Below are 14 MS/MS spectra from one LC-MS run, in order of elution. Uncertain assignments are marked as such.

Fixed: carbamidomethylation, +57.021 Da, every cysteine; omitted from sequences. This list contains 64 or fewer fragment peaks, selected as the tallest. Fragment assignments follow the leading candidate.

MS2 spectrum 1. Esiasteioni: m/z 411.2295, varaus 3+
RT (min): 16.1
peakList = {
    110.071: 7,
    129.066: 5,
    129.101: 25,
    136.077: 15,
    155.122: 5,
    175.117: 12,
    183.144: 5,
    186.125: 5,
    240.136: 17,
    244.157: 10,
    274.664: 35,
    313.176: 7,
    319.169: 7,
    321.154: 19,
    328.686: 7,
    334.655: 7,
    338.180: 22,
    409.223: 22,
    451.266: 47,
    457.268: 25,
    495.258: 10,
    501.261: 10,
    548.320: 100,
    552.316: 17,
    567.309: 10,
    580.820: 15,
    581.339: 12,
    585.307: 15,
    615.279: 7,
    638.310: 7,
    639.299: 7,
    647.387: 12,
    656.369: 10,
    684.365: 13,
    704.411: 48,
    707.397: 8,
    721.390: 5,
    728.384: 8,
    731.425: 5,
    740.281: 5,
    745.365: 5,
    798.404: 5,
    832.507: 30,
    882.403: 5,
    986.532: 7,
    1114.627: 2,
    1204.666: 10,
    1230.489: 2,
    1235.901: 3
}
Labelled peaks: y1 175.117; y2 338.180; y3 451.266; y4 548.320; y4^2 274.664; y5 647.387; y6 704.411; y7 832.507; y10^2 552.316; y11^2 580.820; b2 129.066; b7 585.307; b8 684.365; y2-NH3 321.154; a8 656.369; int. KG 186.125; imm. Y 136.077
Best match: AGAAEKGVPLYR
Chance of being right: 0.99
Mods: none
Share of listed intensity explained: 60%
Observed mass: 1230.667 Da

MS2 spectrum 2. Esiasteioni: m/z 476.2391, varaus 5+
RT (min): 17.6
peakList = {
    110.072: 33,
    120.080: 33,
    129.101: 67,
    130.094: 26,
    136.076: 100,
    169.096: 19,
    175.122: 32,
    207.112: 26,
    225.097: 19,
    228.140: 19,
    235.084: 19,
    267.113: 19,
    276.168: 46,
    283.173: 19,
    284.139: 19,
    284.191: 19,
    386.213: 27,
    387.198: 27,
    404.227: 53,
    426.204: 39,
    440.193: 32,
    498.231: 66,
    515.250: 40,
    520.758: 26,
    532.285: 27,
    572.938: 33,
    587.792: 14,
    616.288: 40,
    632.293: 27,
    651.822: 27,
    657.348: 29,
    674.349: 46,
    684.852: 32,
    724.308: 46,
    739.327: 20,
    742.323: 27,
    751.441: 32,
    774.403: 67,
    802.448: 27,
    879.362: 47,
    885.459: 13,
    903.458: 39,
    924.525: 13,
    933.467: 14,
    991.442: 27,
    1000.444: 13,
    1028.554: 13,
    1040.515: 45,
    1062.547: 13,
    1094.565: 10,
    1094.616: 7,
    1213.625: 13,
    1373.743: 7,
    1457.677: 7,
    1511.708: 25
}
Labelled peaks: y1 175.122; y2 276.168; y3 404.227; y4 532.285; y7 903.458; y8 1040.515; y8^2 520.758; y12^2 684.852; y3-H2O 386.213; y3-NH3 387.198; b7-NH3 742.323; b8-NH3^2 440.193; b14-NH3 1457.677; imm. H 110.072
Best match: QSADRNSHLVGTAHEELQQTR
Chance of being right: 0.90
Mods: none
Share of listed intensity explained: 28%
Observed mass: 2376.159 Da

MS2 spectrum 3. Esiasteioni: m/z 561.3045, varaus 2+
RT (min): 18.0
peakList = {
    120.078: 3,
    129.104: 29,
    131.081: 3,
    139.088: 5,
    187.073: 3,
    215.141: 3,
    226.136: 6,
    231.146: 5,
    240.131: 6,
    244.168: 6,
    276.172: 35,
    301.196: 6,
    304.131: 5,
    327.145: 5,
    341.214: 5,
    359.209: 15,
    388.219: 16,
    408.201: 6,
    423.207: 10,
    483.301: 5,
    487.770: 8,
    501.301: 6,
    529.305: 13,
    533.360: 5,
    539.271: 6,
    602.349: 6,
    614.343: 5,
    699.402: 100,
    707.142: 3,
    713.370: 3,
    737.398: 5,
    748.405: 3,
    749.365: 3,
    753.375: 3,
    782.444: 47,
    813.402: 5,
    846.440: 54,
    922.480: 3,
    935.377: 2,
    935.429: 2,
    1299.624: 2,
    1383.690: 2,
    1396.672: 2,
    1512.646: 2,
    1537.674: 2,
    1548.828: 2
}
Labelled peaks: y2 244.168; y4 388.219; y5 501.301; y6 602.349; y7 699.402; y8 846.440; y9^2 487.770; b2 276.172; b3 423.207; y1-H2O 129.104; y8-CH4SO 782.444; b3-CH4SO 359.209; prec-CH4SO^2 529.305; int. TI 215.141
Best match: FKM(+15.99)PTISGPK
Chance of being right: 0.50
Also possible: FKM(+15.99)PTLSGPK, 0.50
Observed mass: 1120.594 Da

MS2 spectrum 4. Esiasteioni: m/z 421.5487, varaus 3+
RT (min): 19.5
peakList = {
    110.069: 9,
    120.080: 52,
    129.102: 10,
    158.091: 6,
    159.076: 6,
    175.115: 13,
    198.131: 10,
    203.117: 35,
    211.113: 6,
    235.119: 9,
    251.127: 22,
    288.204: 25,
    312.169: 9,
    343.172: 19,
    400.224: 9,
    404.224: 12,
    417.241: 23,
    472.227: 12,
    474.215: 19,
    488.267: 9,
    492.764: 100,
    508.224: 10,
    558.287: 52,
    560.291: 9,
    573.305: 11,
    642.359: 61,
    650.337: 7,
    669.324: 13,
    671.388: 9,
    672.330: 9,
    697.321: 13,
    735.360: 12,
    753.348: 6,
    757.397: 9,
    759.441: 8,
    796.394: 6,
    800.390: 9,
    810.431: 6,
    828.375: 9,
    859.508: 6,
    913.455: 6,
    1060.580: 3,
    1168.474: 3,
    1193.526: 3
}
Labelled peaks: y2 288.204; y3 417.241; y5 642.359; y6 757.397; y8^2 492.764; y9^2 558.287; y1-NH3 158.091; y3-NH3 400.224; b7-H2O 828.375; int. ARD 343.172; int. MARD 474.215; imm. F 120.080
Best match: FMARDPQELR
Chance of being right: 0.99
Mods: none
Share of listed intensity explained: 55%
Observed mass: 1261.624 Da

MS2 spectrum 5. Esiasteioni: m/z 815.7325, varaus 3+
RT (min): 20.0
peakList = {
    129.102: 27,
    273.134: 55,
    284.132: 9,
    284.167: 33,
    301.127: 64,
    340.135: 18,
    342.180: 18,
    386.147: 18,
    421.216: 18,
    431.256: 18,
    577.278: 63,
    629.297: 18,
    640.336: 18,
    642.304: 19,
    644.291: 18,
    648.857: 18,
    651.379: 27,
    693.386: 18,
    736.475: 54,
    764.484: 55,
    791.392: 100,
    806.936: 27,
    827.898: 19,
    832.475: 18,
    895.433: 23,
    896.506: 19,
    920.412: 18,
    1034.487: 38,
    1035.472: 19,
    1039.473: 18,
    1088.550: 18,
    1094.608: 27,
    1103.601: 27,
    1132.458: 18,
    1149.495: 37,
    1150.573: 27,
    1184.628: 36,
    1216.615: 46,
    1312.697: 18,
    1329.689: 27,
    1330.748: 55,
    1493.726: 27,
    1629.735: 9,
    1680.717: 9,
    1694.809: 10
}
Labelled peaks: y5 577.278; y7 791.392; y9 1034.487; y10 1149.495; b7 764.484; b14^2 827.898; b11-NH3^2 640.336; int. INN 342.180
Best match: QGRPIVICDKEDNETINNSSR
Chance of being right: 0.90
Mods: only the fixed ones
Share of listed intensity explained: 27%
Observed mass: 2444.176 Da

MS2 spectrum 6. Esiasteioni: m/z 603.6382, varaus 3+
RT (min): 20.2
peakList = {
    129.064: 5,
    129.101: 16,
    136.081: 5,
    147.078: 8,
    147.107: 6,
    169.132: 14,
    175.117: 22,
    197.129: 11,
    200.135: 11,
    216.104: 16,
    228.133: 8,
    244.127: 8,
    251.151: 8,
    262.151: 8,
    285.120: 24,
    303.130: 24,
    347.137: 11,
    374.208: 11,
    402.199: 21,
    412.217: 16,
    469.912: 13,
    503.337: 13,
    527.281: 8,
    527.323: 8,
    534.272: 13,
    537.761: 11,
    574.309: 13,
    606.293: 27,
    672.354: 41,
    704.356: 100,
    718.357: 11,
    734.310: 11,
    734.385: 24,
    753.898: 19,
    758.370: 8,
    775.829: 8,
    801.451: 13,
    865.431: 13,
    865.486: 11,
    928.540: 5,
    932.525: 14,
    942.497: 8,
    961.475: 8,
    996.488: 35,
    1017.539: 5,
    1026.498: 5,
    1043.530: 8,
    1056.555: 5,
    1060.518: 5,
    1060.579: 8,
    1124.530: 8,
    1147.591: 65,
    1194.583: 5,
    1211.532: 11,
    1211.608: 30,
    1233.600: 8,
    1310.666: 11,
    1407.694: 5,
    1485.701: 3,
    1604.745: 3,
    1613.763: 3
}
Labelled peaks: y1 175.117; y4 503.337; y8 996.488; y10 1211.608; y10^2 606.293; y11 1310.666; y12 1407.694; y12^2 704.356; y13^2 753.898; b3 303.130; b4 402.199; y10-CH4SO 1147.591; y10-NH3 1194.583; y12-CH4SO^2 672.354; b3-H2O 285.120; a2 147.078; int. SQM 347.137; int. SQVP 412.217
Best match: SSQVPVSQMSQM(+15.99)SIKR
Chance of being right: 0.70
Also possible: SSQVPVSQM(+15.99)SQMSIKR, 0.20
Observed mass: 1807.893 Da

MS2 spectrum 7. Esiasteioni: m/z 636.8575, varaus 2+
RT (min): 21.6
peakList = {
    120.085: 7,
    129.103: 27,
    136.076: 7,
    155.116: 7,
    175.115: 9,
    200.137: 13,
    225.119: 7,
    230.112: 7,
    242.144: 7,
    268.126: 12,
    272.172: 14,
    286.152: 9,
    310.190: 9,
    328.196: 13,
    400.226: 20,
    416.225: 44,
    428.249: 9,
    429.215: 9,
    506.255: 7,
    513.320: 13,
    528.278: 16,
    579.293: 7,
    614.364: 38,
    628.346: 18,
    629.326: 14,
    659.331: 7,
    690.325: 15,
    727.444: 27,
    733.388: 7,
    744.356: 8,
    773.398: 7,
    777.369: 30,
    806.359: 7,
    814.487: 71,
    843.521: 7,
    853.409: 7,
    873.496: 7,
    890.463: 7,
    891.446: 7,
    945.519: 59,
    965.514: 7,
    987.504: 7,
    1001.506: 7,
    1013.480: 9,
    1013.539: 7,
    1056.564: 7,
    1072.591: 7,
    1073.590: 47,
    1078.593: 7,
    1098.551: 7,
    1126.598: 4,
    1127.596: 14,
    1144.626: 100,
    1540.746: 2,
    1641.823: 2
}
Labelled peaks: y2 272.172; y3 400.226; y4 513.320; y5 614.364; y6 727.444; y7 814.487; y8 945.519; y9 1073.590; y10 1144.626; b2 200.137; b3 328.196; b8 873.496; y9-NH3 1056.564; y9-H2O^2 528.278; y10-H2O 1126.598; y10-NH3 1127.596; b3-H2O 310.190; b8-H2O^2 428.249; prec-NH3^2 628.346
Best match: KAQMSLTIQPR
Chance of being right: 0.99
Mods: none
Share of listed intensity explained: 59%
Observed mass: 1271.700 Da

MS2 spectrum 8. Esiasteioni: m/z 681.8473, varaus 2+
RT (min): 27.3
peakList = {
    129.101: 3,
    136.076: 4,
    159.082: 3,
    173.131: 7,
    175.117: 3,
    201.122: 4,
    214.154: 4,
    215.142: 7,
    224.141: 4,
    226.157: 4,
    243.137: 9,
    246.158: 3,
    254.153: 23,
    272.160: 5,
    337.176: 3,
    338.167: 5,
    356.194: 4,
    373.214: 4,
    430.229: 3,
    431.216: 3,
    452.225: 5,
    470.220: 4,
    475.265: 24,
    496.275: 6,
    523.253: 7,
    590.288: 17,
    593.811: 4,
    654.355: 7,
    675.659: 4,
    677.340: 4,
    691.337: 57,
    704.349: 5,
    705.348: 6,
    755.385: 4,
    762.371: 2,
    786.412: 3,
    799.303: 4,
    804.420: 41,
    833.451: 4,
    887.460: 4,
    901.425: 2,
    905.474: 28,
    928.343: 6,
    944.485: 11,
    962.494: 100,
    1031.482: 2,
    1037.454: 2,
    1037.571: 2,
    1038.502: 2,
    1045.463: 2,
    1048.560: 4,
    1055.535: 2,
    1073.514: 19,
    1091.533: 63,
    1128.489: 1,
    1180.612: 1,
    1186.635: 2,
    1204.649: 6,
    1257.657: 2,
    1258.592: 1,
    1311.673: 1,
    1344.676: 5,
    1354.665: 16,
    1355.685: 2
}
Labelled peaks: y1 175.117; y2 246.158; y4 475.265; y5 590.288; y6 691.337; y7 804.420; y8 905.474; y9 962.494; y10 1091.533; b3 272.160; y7-H2O 786.412; y8-H2O 887.460; y9-H2O 944.485; y10-H2O 1073.514; y11-H2O^2 593.811; b3-H2O 254.153; b7-H2O 654.355; b8-H2O 755.385; int. SL 201.122; int. TLTD 431.216
Best match: ASLEGTLTDTQAR
Chance of being right: 0.99
Mods: none
Share of listed intensity explained: 70%
Observed mass: 1361.680 Da

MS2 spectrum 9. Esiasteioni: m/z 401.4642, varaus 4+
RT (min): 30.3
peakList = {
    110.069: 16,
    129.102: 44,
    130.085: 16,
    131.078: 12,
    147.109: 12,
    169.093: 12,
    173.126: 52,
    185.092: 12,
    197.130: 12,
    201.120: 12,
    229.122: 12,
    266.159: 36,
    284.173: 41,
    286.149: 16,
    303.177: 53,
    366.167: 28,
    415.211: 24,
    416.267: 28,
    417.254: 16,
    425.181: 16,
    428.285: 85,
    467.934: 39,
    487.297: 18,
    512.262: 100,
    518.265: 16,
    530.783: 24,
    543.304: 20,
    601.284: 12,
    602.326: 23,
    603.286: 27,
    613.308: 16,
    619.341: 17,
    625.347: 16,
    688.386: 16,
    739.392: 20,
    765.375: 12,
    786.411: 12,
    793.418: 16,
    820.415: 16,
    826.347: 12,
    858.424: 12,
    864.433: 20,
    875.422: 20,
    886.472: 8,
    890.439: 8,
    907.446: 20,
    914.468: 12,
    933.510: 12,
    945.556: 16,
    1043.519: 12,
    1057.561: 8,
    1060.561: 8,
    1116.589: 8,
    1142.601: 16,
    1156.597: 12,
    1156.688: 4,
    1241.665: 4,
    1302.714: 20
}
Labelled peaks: y2 284.173; y3 415.211; y4 512.262; y5 625.347; y6 739.392; b8 864.433; y1-H2O 129.102; y1-NH3 130.085; y2-H2O 266.159; int. SLKV 428.285; imm. H 110.069
Best match: ASSLKVDYNLPMHK
Chance of being right: 0.90
Mods: none
Share of listed intensity explained: 35%
Observed mass: 1601.828 Da

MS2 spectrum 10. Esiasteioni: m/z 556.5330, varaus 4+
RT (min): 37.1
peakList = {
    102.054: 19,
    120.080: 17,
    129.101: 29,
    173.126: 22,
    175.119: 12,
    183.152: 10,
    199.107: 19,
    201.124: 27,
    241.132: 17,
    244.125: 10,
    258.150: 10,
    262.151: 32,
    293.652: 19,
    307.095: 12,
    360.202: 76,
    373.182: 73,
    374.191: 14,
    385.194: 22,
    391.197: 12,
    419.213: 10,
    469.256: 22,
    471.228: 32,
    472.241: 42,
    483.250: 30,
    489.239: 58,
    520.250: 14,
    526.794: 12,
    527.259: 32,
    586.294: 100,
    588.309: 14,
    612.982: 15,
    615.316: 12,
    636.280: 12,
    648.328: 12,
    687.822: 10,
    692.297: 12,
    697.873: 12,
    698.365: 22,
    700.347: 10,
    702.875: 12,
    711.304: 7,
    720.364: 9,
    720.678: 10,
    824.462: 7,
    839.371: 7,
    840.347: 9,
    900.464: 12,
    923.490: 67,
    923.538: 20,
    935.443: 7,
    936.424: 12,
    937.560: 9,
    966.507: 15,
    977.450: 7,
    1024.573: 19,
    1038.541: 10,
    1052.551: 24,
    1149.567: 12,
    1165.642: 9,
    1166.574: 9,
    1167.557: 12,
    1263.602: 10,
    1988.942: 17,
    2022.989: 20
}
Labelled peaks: y1 175.119; y3 360.202; y4 489.239; y5 586.294; y5^2 293.652; y6 700.347; b4 472.241; b9^2 526.794; b10 1165.642; b13^2 697.873; y4-H2O 471.228; a2 201.124; imm. E 102.054
Best match: DLKDPDRVLIGGDENPEGQR
Chance of being right: 0.90
Mods: none
Share of listed intensity explained: 33%
Observed mass: 2222.103 Da

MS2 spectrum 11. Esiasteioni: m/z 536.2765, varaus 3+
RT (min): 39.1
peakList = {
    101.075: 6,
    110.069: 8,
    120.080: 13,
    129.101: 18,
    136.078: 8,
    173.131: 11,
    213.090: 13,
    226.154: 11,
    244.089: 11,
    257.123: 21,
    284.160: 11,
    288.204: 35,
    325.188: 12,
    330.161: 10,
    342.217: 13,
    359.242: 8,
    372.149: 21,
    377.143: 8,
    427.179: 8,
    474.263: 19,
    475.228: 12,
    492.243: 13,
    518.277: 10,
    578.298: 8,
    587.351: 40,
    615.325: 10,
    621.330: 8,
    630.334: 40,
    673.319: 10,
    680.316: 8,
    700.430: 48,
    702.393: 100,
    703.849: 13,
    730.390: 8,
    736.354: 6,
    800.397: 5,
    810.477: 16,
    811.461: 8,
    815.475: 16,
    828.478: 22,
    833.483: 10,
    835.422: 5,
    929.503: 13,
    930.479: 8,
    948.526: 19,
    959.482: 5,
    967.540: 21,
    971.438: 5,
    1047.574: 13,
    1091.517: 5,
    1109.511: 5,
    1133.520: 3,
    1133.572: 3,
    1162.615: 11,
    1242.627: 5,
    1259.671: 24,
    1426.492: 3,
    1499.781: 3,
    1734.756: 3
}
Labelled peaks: y7 833.483; y8 948.526; y9 1047.574; y10 1162.615; y11 1259.671; y11^2 630.334; y12^2 703.849; y1-H2O 129.101; y2-H2O 226.154; y7-H2O 815.475; y11-NH3 1242.627; y11-H2O^2 621.330; b3-CH4SO 284.160; b12-H2O^2 673.319; a2 173.131; int. DFN 377.143; int. PDVD 427.179; imm. F 120.080
Best match: ISM(+15.99)PDVDFNLKSPK
Chance of being right: 0.90
Mods: oxidation on M3
Share of listed intensity explained: 30%
Observed mass: 1605.808 Da

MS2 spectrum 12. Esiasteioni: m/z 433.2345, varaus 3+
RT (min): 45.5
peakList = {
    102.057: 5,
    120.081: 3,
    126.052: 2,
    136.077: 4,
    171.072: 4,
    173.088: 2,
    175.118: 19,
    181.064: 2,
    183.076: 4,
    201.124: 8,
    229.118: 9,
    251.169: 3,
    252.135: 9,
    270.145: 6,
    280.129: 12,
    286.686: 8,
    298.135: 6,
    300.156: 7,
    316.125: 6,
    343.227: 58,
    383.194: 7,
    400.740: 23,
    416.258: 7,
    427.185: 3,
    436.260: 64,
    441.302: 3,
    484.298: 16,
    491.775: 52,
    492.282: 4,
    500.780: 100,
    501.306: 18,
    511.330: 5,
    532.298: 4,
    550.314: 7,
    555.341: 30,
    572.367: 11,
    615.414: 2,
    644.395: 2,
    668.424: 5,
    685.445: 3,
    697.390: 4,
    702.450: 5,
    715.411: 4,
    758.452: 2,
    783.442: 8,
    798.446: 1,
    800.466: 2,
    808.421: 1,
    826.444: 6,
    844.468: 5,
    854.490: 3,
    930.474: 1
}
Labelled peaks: y1 175.118; y4^2 251.169; y5 572.367; y5^2 286.686; y6 685.445; y6^2 343.227; y7 800.466; y7^2 400.740; y8^2 436.260; y9^2 500.780; y10^2 550.314; b3 298.135; b4 427.185; y4-NH3 484.298; y5-NH3 555.341; y6-NH3 668.424; y7-NH3 783.442; y8-NH3 854.490; y9-H2O^2 491.775; b2-H2O 181.064; b3-H2O 280.129; a3 270.145; int. VE-CO 201.124; int. VE 229.118; int. VEA 300.156
Best match: (-17.03)-QSVEADIAGLRR
Chance of being right: 0.99
Mods: cyclisation to pyroglutamate on the N-terminus
Share of listed intensity explained: 80%
Observed mass: 1296.682 Da

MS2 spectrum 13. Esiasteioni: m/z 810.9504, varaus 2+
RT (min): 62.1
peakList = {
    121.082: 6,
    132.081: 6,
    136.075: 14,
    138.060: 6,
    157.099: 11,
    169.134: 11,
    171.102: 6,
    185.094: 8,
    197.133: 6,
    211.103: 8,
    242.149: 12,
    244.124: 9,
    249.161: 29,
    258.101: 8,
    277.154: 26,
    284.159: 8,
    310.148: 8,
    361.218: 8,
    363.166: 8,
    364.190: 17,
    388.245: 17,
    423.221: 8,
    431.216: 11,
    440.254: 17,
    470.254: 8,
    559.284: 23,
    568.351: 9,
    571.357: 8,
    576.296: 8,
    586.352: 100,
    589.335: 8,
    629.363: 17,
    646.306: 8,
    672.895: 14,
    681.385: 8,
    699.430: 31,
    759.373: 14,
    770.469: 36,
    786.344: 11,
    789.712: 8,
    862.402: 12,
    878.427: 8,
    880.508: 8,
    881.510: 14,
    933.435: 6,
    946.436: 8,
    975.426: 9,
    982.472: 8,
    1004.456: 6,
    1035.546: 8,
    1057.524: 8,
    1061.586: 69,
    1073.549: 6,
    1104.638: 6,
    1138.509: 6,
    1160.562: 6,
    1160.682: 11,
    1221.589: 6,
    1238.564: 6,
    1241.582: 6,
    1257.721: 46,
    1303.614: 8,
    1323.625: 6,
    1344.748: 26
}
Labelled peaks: y5 586.352; y6 699.430; y7 770.469; y9 1061.586; y10 1160.682; y11 1257.721; y11^2 629.363; y12 1344.748; b2 277.154; b3 364.190; b9 1035.546; y5-H2O 568.351; y8-H2O 880.508; y8-NH3 881.510; a2 249.161; int. LQ 242.149; int. SPV 284.159; int. YQA 363.166; int. PVYQA 559.284; imm. Y 136.075
Best match: YISPVYQAIPTLQK
Chance of being right: 0.99
Mods: none
Share of listed intensity explained: 58%
Observed mass: 1619.886 Da

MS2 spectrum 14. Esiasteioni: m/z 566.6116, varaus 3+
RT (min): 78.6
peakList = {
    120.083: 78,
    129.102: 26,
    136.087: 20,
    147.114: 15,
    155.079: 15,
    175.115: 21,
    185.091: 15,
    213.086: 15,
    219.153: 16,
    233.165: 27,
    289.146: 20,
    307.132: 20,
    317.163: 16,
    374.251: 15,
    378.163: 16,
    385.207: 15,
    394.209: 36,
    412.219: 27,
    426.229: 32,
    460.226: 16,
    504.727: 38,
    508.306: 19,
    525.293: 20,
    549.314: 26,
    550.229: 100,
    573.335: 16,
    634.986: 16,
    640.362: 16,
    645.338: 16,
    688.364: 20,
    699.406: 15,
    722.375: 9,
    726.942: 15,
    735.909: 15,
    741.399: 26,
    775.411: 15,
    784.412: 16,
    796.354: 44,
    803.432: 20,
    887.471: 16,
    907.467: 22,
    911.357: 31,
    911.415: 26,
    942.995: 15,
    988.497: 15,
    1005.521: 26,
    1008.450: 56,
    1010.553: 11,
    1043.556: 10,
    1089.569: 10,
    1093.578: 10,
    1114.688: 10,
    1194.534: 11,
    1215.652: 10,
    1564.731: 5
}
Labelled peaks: y1 147.114; y5 550.229; y7 796.354; y9 1008.450; y9^2 504.727; y11 1194.534; y1-H2O 129.102; b2-H2O 155.079; imm. F 120.083
Best match: ATALFSVPDFVGDACK
Chance of being right: 0.90
Mods: only the fixed ones
Share of listed intensity explained: 32%
Observed mass: 1696.813 Da

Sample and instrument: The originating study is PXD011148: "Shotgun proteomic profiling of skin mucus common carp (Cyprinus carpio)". The sample was taken from Cyprinus carpio. Conditions of this sample: material: skin mucus; treatment: Ichthyophthirius multifiliis exposure by cohabitation; time: 9 days post-exposure; group: exposed 9 days. Proteolysis was carried out with trypsin. Recorded on TripleTOF 5600.